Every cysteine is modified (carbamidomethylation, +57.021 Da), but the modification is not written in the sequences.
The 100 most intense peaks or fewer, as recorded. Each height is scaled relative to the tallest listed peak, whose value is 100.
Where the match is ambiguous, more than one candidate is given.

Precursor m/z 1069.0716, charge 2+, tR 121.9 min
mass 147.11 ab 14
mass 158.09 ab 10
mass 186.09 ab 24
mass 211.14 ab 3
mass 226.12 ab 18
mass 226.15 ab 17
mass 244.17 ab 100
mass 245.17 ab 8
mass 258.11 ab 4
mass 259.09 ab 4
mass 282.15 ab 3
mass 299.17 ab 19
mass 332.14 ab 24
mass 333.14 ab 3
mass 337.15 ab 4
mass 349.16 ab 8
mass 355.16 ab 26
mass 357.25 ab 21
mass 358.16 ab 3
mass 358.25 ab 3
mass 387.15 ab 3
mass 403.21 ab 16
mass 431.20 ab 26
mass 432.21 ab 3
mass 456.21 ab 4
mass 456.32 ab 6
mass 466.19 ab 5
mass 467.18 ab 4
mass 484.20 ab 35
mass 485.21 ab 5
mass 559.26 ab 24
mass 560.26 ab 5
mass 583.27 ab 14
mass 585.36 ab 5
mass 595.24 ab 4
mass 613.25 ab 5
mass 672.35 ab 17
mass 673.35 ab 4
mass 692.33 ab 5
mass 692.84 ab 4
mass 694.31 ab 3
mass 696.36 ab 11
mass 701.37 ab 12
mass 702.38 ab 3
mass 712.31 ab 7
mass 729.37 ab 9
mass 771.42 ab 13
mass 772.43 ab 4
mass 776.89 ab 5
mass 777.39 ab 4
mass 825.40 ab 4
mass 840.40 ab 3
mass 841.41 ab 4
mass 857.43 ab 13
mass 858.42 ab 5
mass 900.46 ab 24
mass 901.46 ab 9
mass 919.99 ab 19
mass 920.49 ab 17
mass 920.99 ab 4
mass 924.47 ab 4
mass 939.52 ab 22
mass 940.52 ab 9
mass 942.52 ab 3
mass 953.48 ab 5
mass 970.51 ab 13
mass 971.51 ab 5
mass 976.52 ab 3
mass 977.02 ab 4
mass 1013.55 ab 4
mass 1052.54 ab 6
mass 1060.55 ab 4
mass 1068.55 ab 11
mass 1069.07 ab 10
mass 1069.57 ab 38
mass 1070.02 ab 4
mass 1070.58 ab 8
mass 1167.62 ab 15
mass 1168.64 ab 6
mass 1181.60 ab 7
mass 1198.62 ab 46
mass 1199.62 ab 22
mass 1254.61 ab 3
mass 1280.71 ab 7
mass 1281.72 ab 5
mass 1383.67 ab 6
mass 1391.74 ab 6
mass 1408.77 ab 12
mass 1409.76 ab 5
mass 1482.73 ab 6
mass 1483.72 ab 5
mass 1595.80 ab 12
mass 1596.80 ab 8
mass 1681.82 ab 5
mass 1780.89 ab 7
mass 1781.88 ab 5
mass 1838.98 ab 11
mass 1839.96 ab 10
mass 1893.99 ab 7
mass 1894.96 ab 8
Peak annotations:
| m/z | ion |
|---|---|
| 147.11 | y1 +K |
| 244.17 | y2 +P |
| 357.25 | y3 +L |
| 456.32 | y4 +V |
| 585.36 | y5 +E |
| 939.52 | y8 +PQE |
| 1167.62 | y10 +VE |
| 1280.71 | y11 +I |
| 1408.77 | y12 +Q |
| 1838.98 | y16 |
| 919.99 | y16++ |
| 976.52 | y17++ +L |
| 186.09 | b2 +NA |
| 299.17 | b3 +L |
| 729.37 | b7 |
| 857.43 | b8 +Q |
| 970.51 | b9 +I |
| 1198.62 | b11 +VE |
| 776.89 | b14++ +PQE |
| 1681.82 | b15 +E |
| 841.41 | b15++ |
| 1780.89 | b16 +V |
| 1893.99 | b17 +L |
| 226.15 | y2-H2O |
| 1391.74 | y12-NH3 |
| 282.15 | b3-NH3 |
| 840.40 | b8-NH3 |
| 953.48 | b9-NH3 |
| 1052.54 | b10-NH3 |
| 1181.60 | b11-NH3 |
| 158.09 | a2 |
| 701.37 | a7 |
| 942.52 | a9 |
| 1060.55 | precursor-NH3++ |
| 1069.07 | precursor++ |
| 211.14 | LP internal |
| 226.12 | PQ internal |
| 258.11 | QE internal |
| 259.09 | EE internal |
| 332.14 | PD(-18.01)H internal |
| 337.15 | EPQ-H2O internal |
| 355.16 | EPQ internal |
| 358.16 | EEV internal |
| 387.15 | QEE internal |
| 431.20 | PD(-18.01)HV internal |
| 484.20 | EPQE internal |
| 559.26 | PD(-18.01)HVQ internal |
| 583.27 | PQEEV internal |
| 672.35 | PD(-18.01)HVQI internal |
| 696.36 | PQEEVL internal |
| 245.17 | y2 isotope |
| 333.14 | PD(-18.01)H internal isotope |
| 358.25 | y3 isotope |
| 432.21 | PD(-18.01)HV internal isotope |
| 485.21 | EPQE internal isotope |
| 560.26 | PD(-18.01)HVQ internal isotope |
| 673.35 | PD(-18.01)HVQI internal isotope |
| 702.38 | a7 isotope |
| 777.39 | b14++ isotope |
| 858.42 | b8 isotope |
| 920.49 | y16++ isotope |
| 920.99 | y16++ 2nd isotope |
| 940.52 | y8 isotope |
| 977.02 | y17++ isotope |
| 1199.62 | b11 isotope |
| 1281.72 | y11 isotope |
| 1781.88 | b16 isotope |
Candidates, best first:
  NALPD(-18.01)HVQIVEPQEEVLPK (0.85)
  anything else (0.15)
Error: +3.3 ppm; Bonds covered: 11 of 18; Taxon: Caenorhabditis elegans; Order not fixed by the main ion series: N1-A2, P4-V7, V10-E11, P12-E14

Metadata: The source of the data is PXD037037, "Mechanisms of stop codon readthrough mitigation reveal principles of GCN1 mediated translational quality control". Organisms in this study: Caenorhabditis elegans and Homo sapiens. Digestion protease: trypsin. Tandem mass spectra were obtained on Q Exactive HF by means of HCD fragmentation.